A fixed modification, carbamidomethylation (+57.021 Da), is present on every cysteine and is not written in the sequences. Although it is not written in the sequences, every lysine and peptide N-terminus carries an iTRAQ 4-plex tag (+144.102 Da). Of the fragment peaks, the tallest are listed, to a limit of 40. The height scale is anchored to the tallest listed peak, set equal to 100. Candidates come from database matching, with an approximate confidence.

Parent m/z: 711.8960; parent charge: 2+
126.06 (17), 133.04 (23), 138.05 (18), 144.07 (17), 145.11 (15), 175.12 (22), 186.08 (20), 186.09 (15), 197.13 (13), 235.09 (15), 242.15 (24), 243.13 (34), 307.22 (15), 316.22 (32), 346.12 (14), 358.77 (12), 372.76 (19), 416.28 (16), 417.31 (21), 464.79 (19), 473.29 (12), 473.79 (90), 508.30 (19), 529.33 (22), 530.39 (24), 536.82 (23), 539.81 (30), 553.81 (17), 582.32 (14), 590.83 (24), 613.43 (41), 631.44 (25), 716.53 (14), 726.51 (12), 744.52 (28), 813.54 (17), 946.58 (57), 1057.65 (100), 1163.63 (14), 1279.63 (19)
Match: KITISDCGQL - 0.99
Mods: only the fixed ones
Elemental formula: C55[13C]6H107N15[15N]2O19S
Backbone bonds with an ion: 8 of 9
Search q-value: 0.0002
Observed mass: 1421.777 Da
Peak annotations: 473.79 b6++, 946.58 b6, 613.43 b3-H2O, 243.13 y2-NH3, 744.52 b4, 631.44 b3, 242.15 y2-H2O, 530.39 b2, 133.04 imm. C(cam), 417.31 b1, 464.79 b6-H2O++, 813.54 b5-H2O, 553.81 b7++, 416.28 b5++, 145.11 cleaved tag, 186.09 internal GQ, 346.12 internal CGQ, 1163.63 b8, 582.32 b8++, 716.53 a4, 726.51 b4-H2O

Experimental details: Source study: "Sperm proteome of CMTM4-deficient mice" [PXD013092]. Derived from Mus musculus. Conditions of this sample: material: sperm; itraq mix: Cmtm4 knockout and wild type. The sample was digested using trypsin. The peptides were measured on Q Exactive.